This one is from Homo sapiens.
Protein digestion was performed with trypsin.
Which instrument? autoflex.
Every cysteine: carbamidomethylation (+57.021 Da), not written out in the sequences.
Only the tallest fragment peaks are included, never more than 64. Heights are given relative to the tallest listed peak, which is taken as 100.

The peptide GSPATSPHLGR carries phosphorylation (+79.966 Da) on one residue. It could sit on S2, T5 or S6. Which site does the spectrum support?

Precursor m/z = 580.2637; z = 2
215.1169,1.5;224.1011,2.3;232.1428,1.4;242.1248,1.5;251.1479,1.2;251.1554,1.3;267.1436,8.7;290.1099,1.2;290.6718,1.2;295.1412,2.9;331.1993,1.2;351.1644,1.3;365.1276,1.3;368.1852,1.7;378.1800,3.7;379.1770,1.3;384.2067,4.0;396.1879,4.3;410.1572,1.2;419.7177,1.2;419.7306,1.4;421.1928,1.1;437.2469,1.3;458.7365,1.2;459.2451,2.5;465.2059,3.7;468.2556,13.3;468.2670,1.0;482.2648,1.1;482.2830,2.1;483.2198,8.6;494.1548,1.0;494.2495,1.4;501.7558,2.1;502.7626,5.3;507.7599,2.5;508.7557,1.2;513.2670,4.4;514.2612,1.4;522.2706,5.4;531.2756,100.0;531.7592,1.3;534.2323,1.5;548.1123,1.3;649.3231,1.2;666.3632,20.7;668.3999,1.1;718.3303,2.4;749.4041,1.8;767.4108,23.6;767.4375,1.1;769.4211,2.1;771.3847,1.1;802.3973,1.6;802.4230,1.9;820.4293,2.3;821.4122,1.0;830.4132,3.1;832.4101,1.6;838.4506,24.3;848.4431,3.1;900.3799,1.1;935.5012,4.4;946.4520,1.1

y9^2+ at 468.2556, y7 at 767.4108 and y8 at 838.4506 can be matched with the modification on S2, but not with it on T5. y6 at 666.3632, y7 at 767.4108 and y8 at 838.4506 can be explained by S2 but not by S6. It is on S2, making the peptide GS[Phospho]PATSPHLGR.

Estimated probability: 0.99
Assigned peaks:
m/z 215.12: y2-NH3
m/z 224.10: b3-H3PO4
m/z 232.14: y2
m/z 251.15: int(HL)
m/z 295.14: b4-H3PO4
m/z 384.21: y7^2+
m/z 396.19: b5-H3PO4
m/z 419.73: y8^2+
m/z 459.25: y9-H2O^2+
m/z 468.26: y9^2+
m/z 482.28: y4
m/z 483.22: b6-H3PO4
m/z 494.15: b5
m/z 502.76: y10-H3PO4^2+
m/z 531.28: parent-H3PO4^2+
m/z 666.36: y6
m/z 749.40: y7-H2O
m/z 767.41: y7
m/z 820.43: y8-H2O
m/z 821.41: y8-NH3
m/z 830.41: b9-H3PO4
m/z 838.45: y8
m/z 935.50: y9